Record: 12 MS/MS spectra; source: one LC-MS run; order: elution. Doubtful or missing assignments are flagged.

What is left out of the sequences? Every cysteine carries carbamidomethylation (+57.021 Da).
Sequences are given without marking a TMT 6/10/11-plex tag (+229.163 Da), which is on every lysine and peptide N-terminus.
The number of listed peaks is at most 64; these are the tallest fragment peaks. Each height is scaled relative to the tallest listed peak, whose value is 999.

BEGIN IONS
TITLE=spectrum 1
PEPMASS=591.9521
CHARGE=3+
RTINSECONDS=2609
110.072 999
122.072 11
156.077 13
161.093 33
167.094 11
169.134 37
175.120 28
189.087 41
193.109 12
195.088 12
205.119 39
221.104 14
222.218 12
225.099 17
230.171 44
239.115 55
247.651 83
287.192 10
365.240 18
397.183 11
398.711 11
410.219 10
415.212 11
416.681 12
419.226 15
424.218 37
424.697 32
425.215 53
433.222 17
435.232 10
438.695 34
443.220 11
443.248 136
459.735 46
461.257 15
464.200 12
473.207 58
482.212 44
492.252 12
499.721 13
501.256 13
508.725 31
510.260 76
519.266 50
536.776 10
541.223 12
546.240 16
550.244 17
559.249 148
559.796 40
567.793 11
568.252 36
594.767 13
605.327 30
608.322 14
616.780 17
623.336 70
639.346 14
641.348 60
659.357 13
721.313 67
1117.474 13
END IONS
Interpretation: GSS[+79.9663]PTHSATPVHTSV
Conf.: toss-up
Next best: GSSPTHS[+79.9663]ATPVHTSV (long shot); GS[+79.9663]SPTHSATPVHTSV (long shot)
Too few site-determining ions to place the modification firmly.
Protein: Phosphatidylinositol-3-phosphate phosphatase MTMR1 (Mtmr1, Q9Z2C4); Residues: 655-669; Precursor neutral mass: 1772.834 Da
Peak identities for the first candidate:
immonium H	110.07
internal-TS-CO	161.09
internal-TS	189.09
y2	205.12
internal-TH-H2O	221.10
internal-HS	225.10
whole tag	230.17
internal-TH	239.12
b1	287.19
internal-THSA	397.18
y4-H2O	425.22
b7-H3PO4(2+)	433.22
internal-TPVH	435.23
b6(2+)	438.70
b3-H3PO4	443.25
b7-H2O(2+)	473.21
b7(2+)	482.21
b8-H2O(2+)	508.73
b9-H3PO4(2+)	519.27
b3	541.22
b9-H2O(2+)	559.25
b10-H3PO4(2+)	567.79
b9(2+)	568.25
b10(2+)	616.78
y6	639.35
b5-H3PO4	641.35
b5-H2O	721.31

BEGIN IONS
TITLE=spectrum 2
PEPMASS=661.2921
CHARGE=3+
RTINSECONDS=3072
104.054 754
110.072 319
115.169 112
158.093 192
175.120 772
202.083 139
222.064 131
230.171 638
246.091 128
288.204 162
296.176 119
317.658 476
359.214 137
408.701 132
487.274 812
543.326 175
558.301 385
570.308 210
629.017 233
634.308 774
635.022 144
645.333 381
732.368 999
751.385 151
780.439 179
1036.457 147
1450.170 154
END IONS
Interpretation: EQM[+15.9949]MNSSVSSGSGS[+79.9663]LR
Conf.: toss-up
Next best: EQM[+15.9949]MNSSVSSGS[+79.9663]GSLR (toss-up)
Too few site-determining ions to place the modification firmly.
Protein: Disks large homolog 1 (Dlg1, Q811D0); Residues: 562-577; Precursor neutral mass: 1980.854 Da
Peak identities for the first candidate:
immonium M	104.05
y1-NH3	158.09
y1	175.12
internal-NS	202.08
whole tag	230.17
internal-MN	246.09
y2	288.20
b1	359.21
b2	487.27
y6-H3PO4	558.30
b3-CH4SO	570.31
b3	634.31
y7-H3PO4	645.33
y8-H3PO4	732.37

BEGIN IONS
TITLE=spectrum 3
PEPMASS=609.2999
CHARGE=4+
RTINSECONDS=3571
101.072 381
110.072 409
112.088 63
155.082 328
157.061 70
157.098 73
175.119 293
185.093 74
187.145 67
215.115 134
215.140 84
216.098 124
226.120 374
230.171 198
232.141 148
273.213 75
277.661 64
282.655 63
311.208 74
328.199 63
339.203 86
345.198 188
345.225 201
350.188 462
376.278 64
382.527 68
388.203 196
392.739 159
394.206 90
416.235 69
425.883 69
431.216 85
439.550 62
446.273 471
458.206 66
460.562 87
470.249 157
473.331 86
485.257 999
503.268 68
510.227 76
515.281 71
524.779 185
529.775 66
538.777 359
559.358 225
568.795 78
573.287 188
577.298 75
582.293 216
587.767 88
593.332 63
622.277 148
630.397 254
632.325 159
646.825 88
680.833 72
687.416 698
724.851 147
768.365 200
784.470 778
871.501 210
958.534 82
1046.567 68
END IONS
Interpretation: DAS[+79.9663]PGRGSHSQSSSPGALTLGR
Conf.: toss-up
Next best: DASPGRGS[+79.9663]HSQSSSPGALTLGR (long shot)
Too few site-determining ions to place the modification firmly.
Protein: Synapsin-1 (Syn1, O88935); Residues: 425-446; Precursor neutral mass: 2433.170 Da
Peak identities for the first candidate:
immonium Q	101.07
immonium H	110.07
immonium R-NH3	112.09
internal-PG	155.08
internal-SP-CO	157.10
y1	175.12
internal-SP	185.09
internal-LT-CO	187.15
y2-NH3	215.12
internal-LT	215.14
internal-SQ	216.10
internal-PGA	226.12
whole tag	230.17
y2	232.14
y3-NH3	328.20
internal-PGAL	339.20
b1	345.20
y3	345.23
y8(2+)	392.74
b2	416.24
y4	446.27
b8-H3PO4(2+)	470.25
b3-H3PO4	485.26
b8-H2O(2+)	510.23
b9-H3PO4(2+)	538.78
y5	559.36
b10-H3PO4(2+)	582.29
b9(2+)	587.77
b10-H2O(2+)	622.28
y6	630.40
y7	687.42
y8	784.47
y9	871.50
y10	958.53

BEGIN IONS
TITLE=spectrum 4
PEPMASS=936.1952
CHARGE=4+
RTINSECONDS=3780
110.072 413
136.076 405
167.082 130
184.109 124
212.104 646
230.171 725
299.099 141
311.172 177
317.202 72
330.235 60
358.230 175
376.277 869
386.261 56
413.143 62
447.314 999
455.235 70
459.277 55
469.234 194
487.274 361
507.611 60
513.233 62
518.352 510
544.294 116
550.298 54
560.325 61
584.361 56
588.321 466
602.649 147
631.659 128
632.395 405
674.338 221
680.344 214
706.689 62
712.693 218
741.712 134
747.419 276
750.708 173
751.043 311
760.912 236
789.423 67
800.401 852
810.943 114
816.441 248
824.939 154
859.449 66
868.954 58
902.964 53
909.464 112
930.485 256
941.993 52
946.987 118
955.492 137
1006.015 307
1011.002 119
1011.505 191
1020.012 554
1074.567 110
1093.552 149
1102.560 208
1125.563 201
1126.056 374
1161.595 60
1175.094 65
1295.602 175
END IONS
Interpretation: QETPDHPKEGASSSEPNVSDYNS[+79.9663]DNAAK
Conf.: near certain
Bonds covered: 18 of 27; Protein: Diacylglycerol kinase gamma (Dgkg, Q91WG7); Residues: 85-112; Precursor neutral mass: 3740.752 Da; Stretches of unproven order: P4-D5, P7-E9, S19-S23
Peak identities:
immonium H	110.07
immonium Y	136.08
internal-PN-CO	184.11
internal-PN	212.10
whole tag	230.17
internal-PNV	311.17
a1	330.24
b1	358.23
y1	376.28
y2	447.31
a2	459.28
b6(2+)	469.23
b2	487.27
b9(3+)	507.61
internal-PNVSD	513.23
y3	518.35
b11(3+)	550.30
a3	560.33
internal-PKE	584.36
b3	588.32
y4	632.40
b15(3+)	680.34
b16(3+)	712.69
y5	747.42
b17(3+)	750.71
b17(3+) 13C	751.04
b9(2+)	760.91
b10(2+)	789.42
b5	800.40
y6-H3PO4	816.44
b11(2+)	824.94
b12-H2O(2+)	859.45
b13-H2O(2+)	902.96
y7-H3PO4	930.49
b14(2+)	955.49
b15-H2O(2+)	1011.00
b15-NH3(2+)	1011.51
b15(2+)	1020.01
y8-H3PO4	1093.55
b17(2+)	1125.56
b17(2+) 13C	1126.06
b18(2+)	1175.09
y10-H3PO4	1295.60

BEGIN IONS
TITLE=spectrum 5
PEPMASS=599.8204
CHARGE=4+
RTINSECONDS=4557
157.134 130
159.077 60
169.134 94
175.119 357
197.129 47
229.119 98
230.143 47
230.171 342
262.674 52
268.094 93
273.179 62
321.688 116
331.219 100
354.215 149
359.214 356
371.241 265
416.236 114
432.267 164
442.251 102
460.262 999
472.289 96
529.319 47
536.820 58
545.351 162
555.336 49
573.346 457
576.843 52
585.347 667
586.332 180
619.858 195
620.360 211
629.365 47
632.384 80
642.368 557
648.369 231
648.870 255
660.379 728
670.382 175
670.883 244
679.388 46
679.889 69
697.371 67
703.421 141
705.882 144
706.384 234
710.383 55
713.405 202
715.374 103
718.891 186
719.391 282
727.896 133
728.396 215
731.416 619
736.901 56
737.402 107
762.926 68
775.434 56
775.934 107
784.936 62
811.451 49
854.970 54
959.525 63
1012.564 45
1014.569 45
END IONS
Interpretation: ETISAIDTS[+79.9663]PKENTPVR
Conf.: near certain
Bonds covered: 13 of 16; Protein: Protein shisa-6 (Shisa6, Q3UH99); Residues: 239-255; Precursor neutral mass: 2395.252 Da; Stretches of unproven order: I6-D7, T8-S9, P15-V16
Peak identities:
internal-SA	159.08
internal-PV-CO	169.13
y1	175.12
internal-PV	197.13
internal-ID	229.12
whole tag	230.17
a1	331.22
y3-NH3	354.22
b1	359.21
y3	371.24
a2	432.27
b2-H2O	442.25
b2	460.26
y4	472.29
y7(2+)	536.82
a3	545.35
b3-H2O	555.34
b3	573.35
y8(2+)	585.35
y5	586.33
y9-H3PO4(2+)	619.86
y9-H3PO4(2+) 13C	620.36
a4	632.38
b4-H2O	642.37
b4	660.38
y10-H3PO4(2+)	670.38
y10-H3PO4(2+) 13C	670.88
y6-H2O	697.37
a5	703.42
b5-H2O	713.41
y6	715.37
y11-H3PO4(2+)	727.90
y11-H3PO4(2+) 13C	728.40
b5	731.42
b7	959.53

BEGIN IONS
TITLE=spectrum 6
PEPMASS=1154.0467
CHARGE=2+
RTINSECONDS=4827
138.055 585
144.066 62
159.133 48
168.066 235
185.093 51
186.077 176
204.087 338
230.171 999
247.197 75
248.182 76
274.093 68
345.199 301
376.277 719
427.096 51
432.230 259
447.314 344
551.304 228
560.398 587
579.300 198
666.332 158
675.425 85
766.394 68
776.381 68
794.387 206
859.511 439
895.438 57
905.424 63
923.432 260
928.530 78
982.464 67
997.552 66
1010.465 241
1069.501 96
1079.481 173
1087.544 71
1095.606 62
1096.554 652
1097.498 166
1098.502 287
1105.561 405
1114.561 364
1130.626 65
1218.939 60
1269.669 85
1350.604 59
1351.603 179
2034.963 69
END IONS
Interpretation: DSFSQESSPSS[+79.9663]PSDLAK
Conf.: very likely
Next best: DSFSQESS[+79.9663]PSSPSDLAK (long shot); DSFSQESSPS[+79.9663]SPSDLAK (long shot)
Too few site-determining ions to place the modification firmly.
Bonds covered: 13 of 16; Protein: Protein piccolo (Pclo, Q9QYX7); Residues: 1331-1347; Precursor neutral mass: 2306.079 Da; Stretches of unproven order: P9-S11, P12-S13
Peak identities for the first candidate:
internal-SP	185.09
whole tag	230.17
b1	345.20
y1	376.28
b2	432.23
y2	447.31
a3	551.30
y3	560.40
b3	579.30
b4	666.33
y4	675.43
a5	766.39
b5-H2O	776.38
b5	794.39
y6	859.51
a6	895.44
b6-H2O	905.42
b6	923.43
y7-H3PO4	928.53
a7	982.46
b7	1010.47
a8	1069.50
b8-H2O	1079.48
b8	1097.50
b11-H3PO4	1350.60

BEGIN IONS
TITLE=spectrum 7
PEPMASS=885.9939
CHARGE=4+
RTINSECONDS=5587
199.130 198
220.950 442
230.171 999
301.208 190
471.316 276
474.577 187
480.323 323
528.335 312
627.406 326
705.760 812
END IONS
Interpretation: AAVGVTGNDITTPPNKEPPPS[+79.9663]PEKK
Conf.: long shot
Next best: AAVGVTGNDITT[+79.9663]PPNKEPPPSPEKK (long shot); AAVGVT[+79.9663]GNDITTPPNKEPPPSPEKK (long shot)
Too few site-determining ions to place the modification firmly.
Precursor neutral mass: 3539.946 Da
Peak identities for the first candidate:
whole tag	230.17
b1	301.21
b3	471.32
y4(2+)	480.32
b4	528.34
b5	627.41

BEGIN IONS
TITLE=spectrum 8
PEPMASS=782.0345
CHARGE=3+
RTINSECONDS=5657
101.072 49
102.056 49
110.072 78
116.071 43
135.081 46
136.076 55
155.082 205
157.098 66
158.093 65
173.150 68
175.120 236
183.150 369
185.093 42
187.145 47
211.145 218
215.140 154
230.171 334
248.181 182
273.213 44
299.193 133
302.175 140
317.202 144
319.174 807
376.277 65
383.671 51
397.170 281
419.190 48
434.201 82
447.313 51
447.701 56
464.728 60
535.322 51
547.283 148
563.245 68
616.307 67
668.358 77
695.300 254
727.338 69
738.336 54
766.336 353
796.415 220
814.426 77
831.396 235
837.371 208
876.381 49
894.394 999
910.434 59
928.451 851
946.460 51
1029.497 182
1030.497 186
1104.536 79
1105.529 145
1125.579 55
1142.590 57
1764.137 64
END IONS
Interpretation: S[+79.9663]PSGGAAGPLLTPSQS[+79.9663]LDGSR
Conf.: very likely
Next best: S[+79.9663]PSGGAAGPLLTPS[+79.9663]QSLDGSR (long shot)
Too few site-determining ions to place the modification firmly.
Bonds covered: 10 of 20; Protein: BTB/POZ domain-containing protein KCTD12 (Kctd12, Q6WVG3); Residues: 187-207; Precursor neutral mass: 2343.082 Da; Stretches of unproven order: P2-G5, P9-L10, L11-S16, G19-S20
Peak identities for the first candidate:
immonium Q	101.07
internal-GP	155.08
internal-PS-CO	157.10
y1-NH3	158.09
y1	175.12
internal-PL-CO	183.15
internal-PS	185.09
internal-LT-CO	187.15
internal-PL	211.15
internal-LT	215.14
whole tag	230.17
y3	319.17
b1	397.17
y4	434.20
y9-H3PO4(2+)	464.73
y5	547.28
b3-H2O	563.25
y6-H3PO4	616.31
b6-H3PO4	668.36
b5	695.30
b6	766.34
b8-H3PO4	796.42
y8-H3PO4	831.40
b7	837.37
b8-H2O	876.38
b8	894.39
y9-H3PO4	928.45
y10-H3PO4	1029.50
y10-H3PO4 13C	1030.50
b10	1104.54
y11-H3PO4	1142.59

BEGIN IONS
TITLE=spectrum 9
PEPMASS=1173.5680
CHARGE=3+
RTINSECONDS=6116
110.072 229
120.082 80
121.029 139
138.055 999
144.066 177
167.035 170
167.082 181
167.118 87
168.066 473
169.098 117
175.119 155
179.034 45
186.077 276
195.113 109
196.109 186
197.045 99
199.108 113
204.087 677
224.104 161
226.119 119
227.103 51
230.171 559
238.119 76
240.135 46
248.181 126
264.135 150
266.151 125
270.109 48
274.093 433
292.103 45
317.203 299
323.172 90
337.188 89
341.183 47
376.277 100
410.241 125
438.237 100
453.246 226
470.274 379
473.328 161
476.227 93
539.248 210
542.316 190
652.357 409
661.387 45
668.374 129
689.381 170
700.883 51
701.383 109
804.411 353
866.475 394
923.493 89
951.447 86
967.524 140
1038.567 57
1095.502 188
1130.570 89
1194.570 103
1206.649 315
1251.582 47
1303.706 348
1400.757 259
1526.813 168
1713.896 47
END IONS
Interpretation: SPGAFDM[+15.9949]SGVGGSLAESVGS[+79.9663]PPPAATPTPTPPTR
Conf.: likely
Next best: SPGAFDM[+15.9949]SGVGGS[+79.9663]LAESVGSPPPAATPTPTPPTR (long shot)
Too few site-determining ions to place the modification firmly.
Protein: Epsin-1 (Epn1, Q80VP1); Residues: 434-467; Precursor neutral mass: 3517.682 Da
Peak identities for the first candidate:
immonium F	120.08
y1	175.12
internal-PGA	226.12
whole tag	230.17
internal-PAA	240.14
internal-PPA	266.15
b1	317.20
internal-PPAA	337.19
internal-PAAT	341.18
internal-PPAAT	438.24
y4-NH3	453.25
y4	470.27
b4	542.32
y13(2+)	652.36
a5	661.39
y6	668.37
b5	689.38
y14(2+)	700.88
b6	804.41
y8	866.48
b7	951.45
y9	967.52
y10	1038.57
b9	1095.50
b10-CH4SO	1130.57
b10	1194.57
y12	1206.65
b11	1251.58
y13	1303.71
y14	1400.76
y16-H3PO4	1526.81

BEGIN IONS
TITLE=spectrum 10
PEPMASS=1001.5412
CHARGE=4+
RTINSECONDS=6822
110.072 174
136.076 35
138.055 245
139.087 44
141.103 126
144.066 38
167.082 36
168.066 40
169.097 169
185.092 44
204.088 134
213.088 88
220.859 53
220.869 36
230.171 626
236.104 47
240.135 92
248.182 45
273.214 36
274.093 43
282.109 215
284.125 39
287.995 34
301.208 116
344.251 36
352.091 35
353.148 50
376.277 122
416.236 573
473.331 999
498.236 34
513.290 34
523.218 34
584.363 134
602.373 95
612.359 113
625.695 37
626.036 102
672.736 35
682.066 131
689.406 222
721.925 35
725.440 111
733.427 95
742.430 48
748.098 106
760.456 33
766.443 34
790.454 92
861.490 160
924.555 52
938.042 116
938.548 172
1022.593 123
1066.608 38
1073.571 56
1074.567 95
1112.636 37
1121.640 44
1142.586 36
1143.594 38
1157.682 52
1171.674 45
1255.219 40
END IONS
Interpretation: ADPVLLNNHSNLKPAPTVPAAPSS[+79.9663]PDATSEPK
Conf.: likely
Next best: ADPVLLNNHSNLKPAPTVPAAPS[+79.9663]SPDATSEPK (long shot); ADPVLLNNHSNLKPAPT[+79.9663]VPAAPSSPDATSEPK (long shot)
Too few site-determining ions to place the modification firmly.
Protein: Cell cycle exit and neuronal differentiation protein 1 (Cend1, Q9JKC6); Residues: 67-98; Precursor neutral mass: 4002.136 Da
Peak identities for the first candidate:
immonium H	110.07
internal-PA-CO	141.10
internal-PS-H2O	167.08
internal-PA	169.10
internal-PS	185.09
internal-DP	213.09
whole tag	230.17
internal-PAA	240.14
a1	273.21
internal-PDA	284.13
b1	301.21
internal-PSS[+79.9663]	352.09
y1	376.28
b2	416.24
y2	473.33
b3	513.29
y3-H2O	584.36
y3	602.37
b4	612.36
y4	689.41
b5	725.44
y5	790.45
y6	861.49
b13(2+)	938.04
b13(2+) 13C	938.55
b8	1066.61
y8	1073.57
b17-NH3(2+)	1112.64
y9-H3PO4	1142.59
y9-H3PO4 13C	1143.59

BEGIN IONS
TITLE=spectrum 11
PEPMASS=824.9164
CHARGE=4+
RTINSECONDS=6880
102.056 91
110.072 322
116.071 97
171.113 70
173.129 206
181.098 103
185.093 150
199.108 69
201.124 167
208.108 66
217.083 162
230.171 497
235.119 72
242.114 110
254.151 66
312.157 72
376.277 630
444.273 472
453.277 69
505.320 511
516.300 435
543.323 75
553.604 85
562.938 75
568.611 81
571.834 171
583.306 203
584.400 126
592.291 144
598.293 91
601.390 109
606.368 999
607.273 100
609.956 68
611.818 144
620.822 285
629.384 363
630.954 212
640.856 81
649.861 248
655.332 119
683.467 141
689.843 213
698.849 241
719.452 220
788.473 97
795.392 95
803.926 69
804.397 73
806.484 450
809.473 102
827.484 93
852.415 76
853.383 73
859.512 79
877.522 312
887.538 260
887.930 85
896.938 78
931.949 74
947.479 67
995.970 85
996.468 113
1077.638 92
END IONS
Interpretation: SSKGS[+79.9663]PTGS[+79.9663]SPNNASELSLASLTEK
Conf.: toss-up
Next best: SSKGS[+79.9663]PTGSS[+79.9663]PNNASELSLASLTEK (long shot); S[+79.9663]SKGSPTGS[+79.9663]SPNNASELSLASLTEK (long shot); SS[+79.9663]KGSPTGS[+79.9663]SPNNASELSLASLTEK (long shot)
Too few site-determining ions to place the modification firmly.
Precursor neutral mass: 3295.636 Da
Peak identities for the first candidate:
immonium E	102.06
internal-PT-CO	171.11
internal-LS-CO	173.13
internal-PT-H2O	181.10
internal-SP	185.09
internal-PT	199.11
internal-LS	201.12
internal-SE	217.08
whole tag	230.17
y1	376.28
b5-H3PO4(2+)	444.27
y2	505.32
b7-H3PO4(2+)	543.32
b8-H3PO4(2+)	571.83
b7-H2O(2+)	583.31
y3	606.37
b8-H2O(2+)	611.82
b8(2+)	620.82
b9-H3PO4(2+)	655.33
b10-H3PO4(2+)	698.85
y4	719.45
y5-H2O	788.47
b12-H3PO4(2+)	804.40
y5	806.48
b12(2+)	853.38
y6-H2O	859.51
y6	877.52
b5-H3PO4	887.54
b14-H3PO4(2+)	896.94
y8	1077.64

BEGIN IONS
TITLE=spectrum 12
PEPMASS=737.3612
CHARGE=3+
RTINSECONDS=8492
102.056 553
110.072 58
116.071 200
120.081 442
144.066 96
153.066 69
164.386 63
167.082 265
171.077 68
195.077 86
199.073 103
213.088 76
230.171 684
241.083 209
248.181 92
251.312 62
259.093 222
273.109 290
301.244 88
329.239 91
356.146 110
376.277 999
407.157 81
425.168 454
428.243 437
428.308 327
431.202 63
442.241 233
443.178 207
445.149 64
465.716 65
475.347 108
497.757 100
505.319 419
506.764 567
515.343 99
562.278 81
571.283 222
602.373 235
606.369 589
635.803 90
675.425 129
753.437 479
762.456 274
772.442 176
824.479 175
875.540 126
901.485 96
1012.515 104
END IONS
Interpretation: VVSST[+79.9663]SEEEEAFTEK
Conf.: toss-up
Next best: VVSSTS[+79.9663]EEEEAFTEK (toss-up)
Too few site-determining ions to place the modification firmly.
Protein: Oxidation resistance protein 1 (Oxr1, Q4KMM3); Residues: 199-213; Precursor neutral mass: 2209.062 Da
Peak identities for the first candidate:
immonium E	102.06
immonium F	120.08
whole tag	230.17
a1	301.24
b1	329.24
y1	376.28
b2	428.31
y2	505.32
b3	515.34
b4	602.37
y3	606.37
y4	753.44
b6-H3PO4	772.44
y5	824.48
b7-H3PO4	901.49

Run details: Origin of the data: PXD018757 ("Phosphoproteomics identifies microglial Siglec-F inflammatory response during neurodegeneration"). The sample derives from Mus musculus. Digestion enzyme: trypsin. Spectra were acquired by HCD fragmentation.